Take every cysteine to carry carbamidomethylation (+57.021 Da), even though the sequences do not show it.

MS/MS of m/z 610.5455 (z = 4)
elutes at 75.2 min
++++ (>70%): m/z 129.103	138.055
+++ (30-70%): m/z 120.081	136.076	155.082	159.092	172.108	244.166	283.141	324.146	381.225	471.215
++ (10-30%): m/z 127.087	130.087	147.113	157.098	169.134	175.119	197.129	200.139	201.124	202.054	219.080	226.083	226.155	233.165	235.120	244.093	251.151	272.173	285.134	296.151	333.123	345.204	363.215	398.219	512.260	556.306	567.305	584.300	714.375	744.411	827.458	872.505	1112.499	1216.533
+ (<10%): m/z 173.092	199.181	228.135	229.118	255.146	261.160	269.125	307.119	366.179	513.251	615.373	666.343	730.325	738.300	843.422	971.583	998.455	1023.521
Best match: AM[+15.9949]NLFHIDEENPGQIFWHPK (confidence 99%)
Modified residues: oxidation on M2
Chemical formula: C112H159N29O31S
Calculated monoisotopic mass: 2438.1478 Da
Error: +2.1 ppm
Intensity explained: 51%
Bonds covered: 10 of 19
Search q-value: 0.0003
Protein match: Threonine--tRNA ligase (thrS, Q73NR2)
Protein positions: 192-211
Organism: Treponema denticola
Residues the ladder does not order: A1-M2, L4-I7, D8-E10, N11-Q14
Annotation: 147.11 is y1, 244.17 is y2, 381.23 is y3, 567.31 is y4, 714.38 is y5, 827.46 is y6, 219.08 is b2, 333.12 is b3, 843.42 is b7, 1216.53 is b10, 129.10 is y1-H2O, 130.09 is y1-NH3, 226.16 is y2-H2O, 363.22 is y3-H2O, 155.08 is b2-CH4SO, 269.13 is b3-CH4SO, 471.22 is b8-NH3++, 283.14 is internal-PGQ, 366.18 is internal-HID, 398.22 is internal-LFH, 512.26 is internal-NLFH, 584.30 is internal-IFWH, 120.08 is imm(F), 159.09 is imm(W)

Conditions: Organism(s): Treponema denticola ATCC 35405. The sample: strain: ATCC 35405. Protease for the digest: trypsin. Tandem mass spectra were obtained on Q Exactive by means of HCD fragmentation.